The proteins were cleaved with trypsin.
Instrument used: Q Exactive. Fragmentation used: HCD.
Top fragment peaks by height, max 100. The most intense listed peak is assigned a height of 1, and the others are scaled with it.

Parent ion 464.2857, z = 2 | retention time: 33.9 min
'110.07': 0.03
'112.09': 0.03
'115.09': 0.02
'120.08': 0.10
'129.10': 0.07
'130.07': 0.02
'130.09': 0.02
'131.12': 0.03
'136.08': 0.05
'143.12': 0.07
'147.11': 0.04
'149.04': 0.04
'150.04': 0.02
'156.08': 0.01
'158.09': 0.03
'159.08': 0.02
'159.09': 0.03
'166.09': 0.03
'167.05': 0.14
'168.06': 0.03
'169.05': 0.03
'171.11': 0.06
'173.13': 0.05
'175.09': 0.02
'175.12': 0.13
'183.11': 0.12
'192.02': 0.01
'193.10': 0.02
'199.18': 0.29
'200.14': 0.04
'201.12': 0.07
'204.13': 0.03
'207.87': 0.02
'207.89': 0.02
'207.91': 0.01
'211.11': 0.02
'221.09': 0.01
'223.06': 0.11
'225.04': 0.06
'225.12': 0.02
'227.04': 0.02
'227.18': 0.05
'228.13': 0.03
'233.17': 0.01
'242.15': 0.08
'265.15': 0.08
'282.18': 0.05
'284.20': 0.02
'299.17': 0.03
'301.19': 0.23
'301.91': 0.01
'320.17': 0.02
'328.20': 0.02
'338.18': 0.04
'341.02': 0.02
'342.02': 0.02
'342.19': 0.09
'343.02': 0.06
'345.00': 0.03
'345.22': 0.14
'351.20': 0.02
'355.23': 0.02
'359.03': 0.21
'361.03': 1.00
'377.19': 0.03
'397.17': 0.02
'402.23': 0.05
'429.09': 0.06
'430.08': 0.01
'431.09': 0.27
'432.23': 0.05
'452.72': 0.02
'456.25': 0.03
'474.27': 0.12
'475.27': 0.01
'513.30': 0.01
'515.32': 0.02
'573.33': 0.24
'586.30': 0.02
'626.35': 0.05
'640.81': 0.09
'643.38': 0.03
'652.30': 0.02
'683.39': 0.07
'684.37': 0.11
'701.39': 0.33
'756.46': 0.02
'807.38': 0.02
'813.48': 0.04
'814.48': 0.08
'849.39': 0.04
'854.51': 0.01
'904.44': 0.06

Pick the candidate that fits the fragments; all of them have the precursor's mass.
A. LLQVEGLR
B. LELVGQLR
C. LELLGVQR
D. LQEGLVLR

A, namely LLQVEGLR. Ion types: b and y; matched: 9 for A, 2 for B, 2 for C and 3 for D.

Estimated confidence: 0.99
What each peak is: 112.09 Imm-R-NH3 | 158.09 y1-NH3+ | 175.12 y1+ | 199.18 a2+ | 227.18 b2+ | 328.20 y3-NH3+ | 342.19 y6-H2O++ | 345.22 y3+ | 351.20 y6++ | 355.23 b3+ | 456.25 y4-H2O+ | 474.27 y4+ | 573.33 y5+ | 683.39 y6-H2O+ | 684.37 y6-NH3+ | 701.39 y6+ | 814.48 y7+